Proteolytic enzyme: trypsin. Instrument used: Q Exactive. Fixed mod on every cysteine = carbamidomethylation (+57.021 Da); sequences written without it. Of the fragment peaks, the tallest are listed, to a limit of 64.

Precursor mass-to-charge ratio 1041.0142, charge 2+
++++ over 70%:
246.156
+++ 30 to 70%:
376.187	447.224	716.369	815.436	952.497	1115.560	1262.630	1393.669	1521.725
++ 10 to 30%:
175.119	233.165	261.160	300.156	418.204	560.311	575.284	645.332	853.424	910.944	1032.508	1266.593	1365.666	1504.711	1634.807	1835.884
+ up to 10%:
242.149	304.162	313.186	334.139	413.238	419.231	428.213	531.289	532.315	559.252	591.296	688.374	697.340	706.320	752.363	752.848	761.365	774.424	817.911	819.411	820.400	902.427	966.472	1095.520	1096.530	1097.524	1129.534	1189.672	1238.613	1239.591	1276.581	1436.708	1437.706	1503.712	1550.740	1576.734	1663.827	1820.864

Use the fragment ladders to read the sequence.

The precursor ion (m/z 1041.0142, charge 2+) has a neutral mass of 2080.014 Da.

y fragments, read from the C-terminus, starting with one water and one proton (19.018):
y1 175.119: +156.101 = R
y2 246.156: +71.037 = A
y4 418.204: +172.048 = tentatively D + G, order unknown
y5 531.289: +113.085 = L/I
y6 645.332: +114.043 = N
y7 716.369: +71.037 = A
y8 815.436: +99.067 = V
y9 952.497: +137.061 = H
y10 1115.560: +163.063 = Y
y11 1262.630: +147.070 = F
y12 1393.669: +131.039 = M
y13 1521.725: +128.056 = Q
y14 1634.807: +113.082 = L/I
y16 1820.864: +186.057 = tentatively A + D, or E + G, order unknown
Beyond the last y ion, up to the whole peptide (MH+): 260.16 = tentatively F + L/I, order unknown

The b ions, taken from the N-terminus, build up from a proton (1.007):
b2 261.160: +260.153 = tentatively F + L/I, order unknown
b3 376.187: +115.027 = D
b4 447.224: +71.037 = A
b5 560.311: +113.087 = L/I
b6 688.374: +128.063 = Q
b7 819.411: +131.037 = M
b8 966.472: +147.061 = F
b9 1129.534: +163.062 = Y
b10 1266.593: +137.059 = H
b11 1365.666: +99.073 = V
b12 1436.708: +71.042 = A
b13 1550.740: +114.032 = N
b14 1663.827: +113.087 = L/I
b16 1835.884: +172.057 = tentatively D + G, order unknown
Last b ion to MH+ minus water: 227.13 = tentatively A + R, or L/I + N, or Q + V, order unknown

The steps fix (260.153 Da)DALQMFYHVANL(172.057 Da)AR, where a mass stands for residues that they leave open. Mass does not tell L from I, so L stands for either.

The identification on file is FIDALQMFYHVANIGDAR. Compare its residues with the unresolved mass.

FI accounts for the 260.153 gap (calc. 260.152).
GD accounts for the 172.057 gap (calc. 172.048).
Total: 2080.020 Da calculated, 2080.014 Da from the precursor.

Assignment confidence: 99%
Assignments: 175.119: y1, 233.165: a2, 242.149: int LQ, 246.156: y2, 261.160: b2, 300.156: int IDA, 313.186: int ALQ, 376.187: b3, 413.238: int IDAL, 418.204: y4, 419.231: a4, 428.213: int DALQ, 447.224: b4, 531.289: y5, 532.315: a5, 560.311: b5, 645.332: y6, 688.374: b6, 697.340: y12++, 716.369: y7, 752.363: y13-H2O++, 752.848: y13-NH3++, 761.365: y13++, 815.436: y8, 817.911: y14++, 819.411: b7, 853.424: y15++, 902.427: y16-NH3++, 910.944: y16++, 952.497: y9, 966.472: b8, 1032.508: parent-NH3++, 1115.560: y10, 1129.534: b9, 1262.630: y11, 1266.593: b10, 1365.666: b11, 1393.669: y12, 1436.708: b12, 1437.706: b12 13C, 1503.712: y13-H2O, 1504.711: y13-NH3, 1521.725: y13, 1550.740: b13, 1634.807: y14, 1663.827: b14, 1820.864: y16, 1835.884: b16